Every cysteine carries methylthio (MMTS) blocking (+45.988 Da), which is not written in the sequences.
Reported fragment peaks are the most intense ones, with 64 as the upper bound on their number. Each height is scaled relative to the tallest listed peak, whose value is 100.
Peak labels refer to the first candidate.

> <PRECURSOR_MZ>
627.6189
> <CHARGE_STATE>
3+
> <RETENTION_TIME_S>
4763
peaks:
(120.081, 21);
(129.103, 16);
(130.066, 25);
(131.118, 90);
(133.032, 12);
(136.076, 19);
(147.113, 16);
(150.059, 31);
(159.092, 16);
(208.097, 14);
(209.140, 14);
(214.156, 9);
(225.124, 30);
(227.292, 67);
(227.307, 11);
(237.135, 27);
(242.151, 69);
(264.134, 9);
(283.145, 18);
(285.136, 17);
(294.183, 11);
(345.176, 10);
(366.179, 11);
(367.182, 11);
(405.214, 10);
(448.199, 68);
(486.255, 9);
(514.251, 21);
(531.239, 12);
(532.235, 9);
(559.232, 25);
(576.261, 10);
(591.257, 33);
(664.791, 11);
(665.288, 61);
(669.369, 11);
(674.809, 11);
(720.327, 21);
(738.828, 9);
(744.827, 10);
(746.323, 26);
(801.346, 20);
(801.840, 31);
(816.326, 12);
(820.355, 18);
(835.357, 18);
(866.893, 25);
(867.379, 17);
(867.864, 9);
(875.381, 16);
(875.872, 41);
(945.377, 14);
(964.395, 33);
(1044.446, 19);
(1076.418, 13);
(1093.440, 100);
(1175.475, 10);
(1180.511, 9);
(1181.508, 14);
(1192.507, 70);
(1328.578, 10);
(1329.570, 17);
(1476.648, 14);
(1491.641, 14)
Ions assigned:
- y8, 1093.440
- y9, 1192.507
- b2, 242.151
- int. YFH, 448.199
- y10^2, 665.288
- y13-NH3^2, 875.872
- y7, 964.395
- y1, 150.059
- b2-NH3, 225.124
- int. HV, 237.135
- y5, 720.327
- imm. F, 120.081
- imm. Y, 136.076
- y6, 835.357
- y12^2, 820.355
- y10, 1329.570
- int. FH, 285.136
- y13-H2O^2, 875.381
- imm. W, 159.092
- y11, 1476.648
- int. HV-CO, 209.140
- y8-NH3, 1076.418
- int. HVE, 366.179
- y9-NH3, 1175.475
- b3, 405.214
- b5^2, 345.176
- int. QYFH, 576.261
- y11^2, 738.828
- a2, 214.156
Peptide call: LQYFHVEEDRNWNM
Conf.: confident
PTMs: none
Formula: C84H117N23O25S
Precursor mass error: +2.0 ppm
Backbone bonds with an ion: 9 of 13
Specificity: one end was not made by the enzyme
Order taken from the database: L1-Q2, R10-N13

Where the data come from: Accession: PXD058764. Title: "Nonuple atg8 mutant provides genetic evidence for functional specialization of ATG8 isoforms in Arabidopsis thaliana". Taxonomy: Arabidopsis thaliana. Sample details: strain: Col-0; material: seedlings, 7-day-old; extract: streptavidin pull-down of biotinylated proteins, on-bead trypsin digest. Enzyme used for proteolysis: trypsin. The peptide ions were fragmented by HCD; the mass spectrometer was Orbitrap Exploris 480.